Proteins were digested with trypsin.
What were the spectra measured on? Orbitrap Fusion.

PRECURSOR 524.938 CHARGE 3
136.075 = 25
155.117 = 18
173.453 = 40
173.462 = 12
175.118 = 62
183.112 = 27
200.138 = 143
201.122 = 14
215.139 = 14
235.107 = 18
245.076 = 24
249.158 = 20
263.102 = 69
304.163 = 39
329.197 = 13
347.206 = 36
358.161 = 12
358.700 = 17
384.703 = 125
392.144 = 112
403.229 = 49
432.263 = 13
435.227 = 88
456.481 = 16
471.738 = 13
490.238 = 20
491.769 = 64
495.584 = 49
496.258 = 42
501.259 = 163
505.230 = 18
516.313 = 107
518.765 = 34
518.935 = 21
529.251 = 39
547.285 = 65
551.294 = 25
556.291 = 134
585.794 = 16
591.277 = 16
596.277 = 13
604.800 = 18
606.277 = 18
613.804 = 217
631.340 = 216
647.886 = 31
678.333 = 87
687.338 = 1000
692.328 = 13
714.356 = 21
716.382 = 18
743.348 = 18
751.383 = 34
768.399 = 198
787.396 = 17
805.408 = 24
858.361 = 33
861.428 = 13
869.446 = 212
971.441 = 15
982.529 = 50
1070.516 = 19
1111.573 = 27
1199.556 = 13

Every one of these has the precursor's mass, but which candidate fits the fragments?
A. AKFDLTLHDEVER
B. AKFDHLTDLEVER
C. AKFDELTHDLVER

It is C, AKFDELTHDLVER. Match counts for b and y ions: 11 for A, 12 for B and 23 for C.

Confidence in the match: confident, 99%
What each peak is:
175.118  y1
304.163  y2
403.229  y3
516.313  y4
631.340  y5
768.399  y6
384.703  y6++
869.446  y7
435.227  y7++
982.529  y8
491.769  y8++
1111.573  y9
556.291  y9++
613.804  y10++
687.338  y11++
751.383  y12++
501.259  y12+++
200.138  b2
347.206  b3
591.277  b5
805.408  b7
471.738  b8++
529.251  b9++
585.794  b10++
547.285  y9-H2O++
604.800  y10-H2O++
678.333  y11-H2O++
183.112  b2-NH3
329.197  b3-H2O
787.396  b7-H2O
518.935  parent-H2O+++
215.139  internal LT
235.107  internal FD-CO
245.076  internal DE
263.102  internal FD
358.161  internal DEL
392.144  internal FDE
505.230  internal FDEL